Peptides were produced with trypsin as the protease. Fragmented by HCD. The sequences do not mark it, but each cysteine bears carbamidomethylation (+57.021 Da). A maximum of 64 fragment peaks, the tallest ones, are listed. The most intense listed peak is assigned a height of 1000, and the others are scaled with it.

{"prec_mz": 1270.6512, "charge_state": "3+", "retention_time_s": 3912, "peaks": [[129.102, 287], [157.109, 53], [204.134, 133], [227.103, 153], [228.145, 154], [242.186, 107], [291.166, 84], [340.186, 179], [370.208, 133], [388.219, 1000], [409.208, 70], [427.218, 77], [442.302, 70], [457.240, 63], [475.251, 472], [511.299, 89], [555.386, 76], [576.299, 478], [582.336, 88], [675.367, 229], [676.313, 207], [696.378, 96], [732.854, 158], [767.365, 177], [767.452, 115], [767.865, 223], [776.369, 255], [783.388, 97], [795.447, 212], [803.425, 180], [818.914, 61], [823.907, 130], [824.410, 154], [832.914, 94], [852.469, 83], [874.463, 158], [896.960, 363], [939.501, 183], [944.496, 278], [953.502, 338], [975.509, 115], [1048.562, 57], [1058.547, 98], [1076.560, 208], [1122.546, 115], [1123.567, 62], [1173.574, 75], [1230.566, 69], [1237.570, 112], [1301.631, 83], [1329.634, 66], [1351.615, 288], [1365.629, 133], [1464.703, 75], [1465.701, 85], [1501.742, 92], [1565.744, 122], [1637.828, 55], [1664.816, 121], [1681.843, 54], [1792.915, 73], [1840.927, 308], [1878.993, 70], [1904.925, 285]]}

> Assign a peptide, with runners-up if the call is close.
RAPSVANVGSHCDLSLKIPEISIQDM(+15.99)TAQVTSPSGK [0.99]

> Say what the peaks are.
129.102 y1-H2O, 204.134 y2, 227.103 internal-PE, 228.145 b2, 242.186 internal-LK, 291.166 y3, 340.186 internal-IPE, 370.208 y4-H2O, 388.219 y4, 427.218 internal-PEIS, 442.302 internal-LSLK, 457.240 y5-H2O, 475.251 y5, 511.299 b5, 576.299 y6, 582.336 b6, 675.367 y7, 676.313 b13²⁺, 696.378 b7, 732.854 b14²⁺, 767.365 b15-H2O²⁺, 767.452 a8, 767.865 b15-H2O²⁺ iso1, 776.369 b15²⁺, 795.447 b8, 803.425 y8, 823.907 b16-H2O²⁺, 824.410 b16-H2O²⁺ iso1, 832.914 b16²⁺, 852.469 b9, 874.463 y9, 896.960 b17²⁺, 939.501 b10, 944.496 b18-H2O²⁺, 953.502 b18²⁺, 975.509 y10, 1048.562 a11, 1058.547 b11-H2O, 1076.560 b11, 1122.546 y11, 1173.574 y12-CH4SO, 1237.570 y12, 1301.631 y13-CH4SO, 1351.615 b13, 1365.629 y13, 1464.703 b14, 1465.701 b14 iso1, 1501.742 y15-CH4SO, 1565.744 y15, 1664.816 b16, 1792.915 b17, 1840.927 y18-CH4SO, 1904.925 y18

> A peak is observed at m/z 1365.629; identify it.
The ion observed at m/z 1365.629 is y13. It represents the last 13 residues (QDMTAQVTSPSGK), charge 1+.

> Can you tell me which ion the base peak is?
The ion y4 accounts for m/z 388.219: the last 4 residues (PSGK), charge 1+.

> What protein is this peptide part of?
Filamin-A (FLNA, P21333), residues 2149 to 2184.